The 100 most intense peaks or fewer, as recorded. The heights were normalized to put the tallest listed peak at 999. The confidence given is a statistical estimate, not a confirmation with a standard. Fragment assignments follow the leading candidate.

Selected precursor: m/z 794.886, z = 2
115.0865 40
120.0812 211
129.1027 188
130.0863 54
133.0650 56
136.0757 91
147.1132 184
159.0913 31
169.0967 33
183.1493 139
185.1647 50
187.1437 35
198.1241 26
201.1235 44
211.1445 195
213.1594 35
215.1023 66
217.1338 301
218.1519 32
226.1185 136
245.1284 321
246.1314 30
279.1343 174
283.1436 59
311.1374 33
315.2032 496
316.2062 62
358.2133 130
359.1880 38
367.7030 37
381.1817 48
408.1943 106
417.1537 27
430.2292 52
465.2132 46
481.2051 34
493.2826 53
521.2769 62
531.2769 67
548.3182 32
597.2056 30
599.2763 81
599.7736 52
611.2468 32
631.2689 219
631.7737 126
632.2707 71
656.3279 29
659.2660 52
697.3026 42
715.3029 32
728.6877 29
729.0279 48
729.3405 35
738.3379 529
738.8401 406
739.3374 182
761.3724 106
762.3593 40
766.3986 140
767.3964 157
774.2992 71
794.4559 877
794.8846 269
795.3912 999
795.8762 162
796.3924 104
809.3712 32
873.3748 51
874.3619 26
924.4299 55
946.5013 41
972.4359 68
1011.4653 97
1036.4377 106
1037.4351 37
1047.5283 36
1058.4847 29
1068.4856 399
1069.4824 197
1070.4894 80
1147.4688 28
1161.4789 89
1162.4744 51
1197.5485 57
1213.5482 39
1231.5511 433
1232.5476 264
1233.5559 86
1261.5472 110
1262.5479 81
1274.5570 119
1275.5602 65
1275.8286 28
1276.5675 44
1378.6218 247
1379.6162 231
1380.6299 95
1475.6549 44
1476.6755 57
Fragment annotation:
- y1 +K, 147.1132
- y2 +A, 218.1519
- y3 +P, 315.2032
- y4 +D, 430.2292
- y5 +T, 531.2769
- y7 +TE, 761.3724
- y7^2, 381.1817
- y8 +Y, 924.4299
- y9 +S, 1011.4653
- y10 +G, 1068.4856
- y11 +Y, 1231.5511
- y12 +F, 1378.6218
- y13 +P, 1475.6549
- y13^2, 738.3379
- b2 +IP, 211.1445
- b3 +F, 358.2133
- b4 +Y, 521.2769
- b9, 1058.4847
- b11 +TD, 1274.5570
- y1-H2O, 129.1027
- y1-NH3, 130.0863
- y2-NH3, 201.1235
- y11-H2O, 1213.5482
- y13-H2O^2, 729.3405
- a2, 183.1493
- a4, 493.2826
- p^2, 794.8846
- int PA, 169.0967
- int PF-CO, 217.1338
- int PF, 245.1284
- int FY-CO, 283.1436
- int FY, 311.1374
- int PFY, 408.1943
- int PFYG, 465.2132
- F immonium, 120.0812
- Y immonium, 136.0757
- int PF 13C, 246.1314
- y3 13C, 316.2062
- y13^2 13C, 738.8401
- y13^2 13C2, 739.3374
- y10 13C, 1069.4824
- y10 13C2, 1070.4894
- y11 13C, 1232.5476
- y11 13C2, 1233.5559
- b11 13C, 1275.5602
- b11 13C2, 1276.5675
- y12 13C, 1379.6162
- y12 13C2, 1380.6299
Sequences that fit:
1. IPFYGSYTETDPAK: highly likely
Mods: none
Formula: C74H105N15O24
Calculated mass: 1587.7457 Da
Explained intensity: 58%
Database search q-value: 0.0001
Source protein: Signal recognition particle subunit SRP54 (SRP54, P20424)
Position in protein: 165-178
Protein's organism: Saccharomyces cerevisiae
Residues whose order the peaks leave open: T8-E9

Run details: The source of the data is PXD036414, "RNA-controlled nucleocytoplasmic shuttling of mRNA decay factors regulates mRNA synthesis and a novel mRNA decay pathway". Organism of origin: Saccharomyces cerevisiae. Conditions of this sample: treatment: anti-FLAG pull-down (bait Xrn1-FLAG); extract: SDS-PAGE in-gel tryptic digest. Proteolytic enzyme: trypsin. Fragmentation by HCD; spectra measured on Q Exactive.